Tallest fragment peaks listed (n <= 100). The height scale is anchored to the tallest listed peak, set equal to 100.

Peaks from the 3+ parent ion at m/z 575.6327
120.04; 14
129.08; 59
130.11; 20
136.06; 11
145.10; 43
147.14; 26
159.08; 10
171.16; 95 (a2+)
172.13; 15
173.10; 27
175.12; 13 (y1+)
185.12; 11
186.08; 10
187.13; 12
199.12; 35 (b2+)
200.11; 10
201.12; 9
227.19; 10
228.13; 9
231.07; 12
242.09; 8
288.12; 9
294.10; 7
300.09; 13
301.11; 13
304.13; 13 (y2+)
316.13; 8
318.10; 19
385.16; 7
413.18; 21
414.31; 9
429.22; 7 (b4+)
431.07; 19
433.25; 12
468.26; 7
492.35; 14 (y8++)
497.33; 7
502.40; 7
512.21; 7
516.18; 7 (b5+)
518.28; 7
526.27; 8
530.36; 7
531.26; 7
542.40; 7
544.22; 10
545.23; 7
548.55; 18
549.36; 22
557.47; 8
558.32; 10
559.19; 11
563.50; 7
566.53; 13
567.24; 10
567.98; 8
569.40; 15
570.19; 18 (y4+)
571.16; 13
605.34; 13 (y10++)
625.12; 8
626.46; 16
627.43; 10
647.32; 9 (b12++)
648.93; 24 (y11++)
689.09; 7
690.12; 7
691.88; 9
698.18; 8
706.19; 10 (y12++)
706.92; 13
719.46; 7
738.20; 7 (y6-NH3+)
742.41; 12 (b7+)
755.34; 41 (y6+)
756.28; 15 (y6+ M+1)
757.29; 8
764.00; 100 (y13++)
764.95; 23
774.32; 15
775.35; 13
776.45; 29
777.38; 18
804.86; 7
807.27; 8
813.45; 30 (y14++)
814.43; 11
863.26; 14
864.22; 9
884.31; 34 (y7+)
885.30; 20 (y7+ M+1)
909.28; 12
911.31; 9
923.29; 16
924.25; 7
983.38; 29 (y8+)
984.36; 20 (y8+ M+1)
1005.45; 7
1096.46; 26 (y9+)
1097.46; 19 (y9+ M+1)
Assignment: VVDDSILVEGKHEER
Match confidence: high
Competing matches: nothing close
Formula: C73H121N21O27
Theoretical neutral mass: 1723.8741 Da
Explained intensity: 39%
Species: Drosophila melanogaster
Measured neutral mass: 1723.876 Da
Order not fixed by the main ion series: G10-K11

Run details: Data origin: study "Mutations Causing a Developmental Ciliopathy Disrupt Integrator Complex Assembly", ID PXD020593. Species in the dataset: Drosophila melanogaster and Homo sapiens. The sample: strain: S2. enzyme=trypsin. The instrument in this experiment was Orbitrap Fusion. Fragments were measured at unit resolution, so match them within 0.5 m/z.